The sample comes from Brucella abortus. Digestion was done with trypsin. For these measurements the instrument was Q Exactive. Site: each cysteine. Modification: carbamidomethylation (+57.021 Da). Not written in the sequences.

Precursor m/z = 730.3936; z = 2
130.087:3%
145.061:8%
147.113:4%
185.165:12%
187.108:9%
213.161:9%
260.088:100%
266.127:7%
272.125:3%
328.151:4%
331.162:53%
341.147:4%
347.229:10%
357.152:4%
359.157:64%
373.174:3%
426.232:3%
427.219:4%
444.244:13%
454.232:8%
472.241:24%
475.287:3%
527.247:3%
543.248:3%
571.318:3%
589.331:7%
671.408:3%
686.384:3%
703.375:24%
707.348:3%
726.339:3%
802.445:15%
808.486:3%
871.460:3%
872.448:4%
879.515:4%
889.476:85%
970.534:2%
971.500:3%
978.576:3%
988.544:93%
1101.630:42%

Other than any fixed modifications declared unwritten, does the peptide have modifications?
No modification to report.

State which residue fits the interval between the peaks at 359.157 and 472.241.
A residue mass of 113.084, that of leucine or isoleucine (L/I), matches the observed gap of 113.084.

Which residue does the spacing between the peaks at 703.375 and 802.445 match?
The separation is 99.070, consistent with valine (V) at residue mass 99.068.

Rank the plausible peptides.
* SGDVIVSVNNQTVK: very high, 99%

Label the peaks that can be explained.
m/z 147.113: y1
m/z 347.229: y3
m/z 475.287: y4
m/z 589.331: y5
m/z 703.375: y6
m/z 802.445: y7
m/z 889.476: y8
m/z 988.544: y9
m/z 1101.630: y10
m/z 145.061: b2
m/z 260.088: b3
m/z 359.157: b4
m/z 472.241: b5
m/z 871.460: b9
m/z 130.087: y1-NH3
m/z 872.448: y8-NH3
m/z 970.534: y9-H2O
m/z 341.147: b4-H2O
m/z 454.232: b5-H2O
m/z 331.162: a4
m/z 444.244: a5
m/z 185.165: int VI-CO
m/z 187.108: int VS
m/z 213.161: int VI
m/z 272.125: int GDV
m/z 357.152: int NNQ

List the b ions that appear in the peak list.
b2, b3, b4, b5 and b9.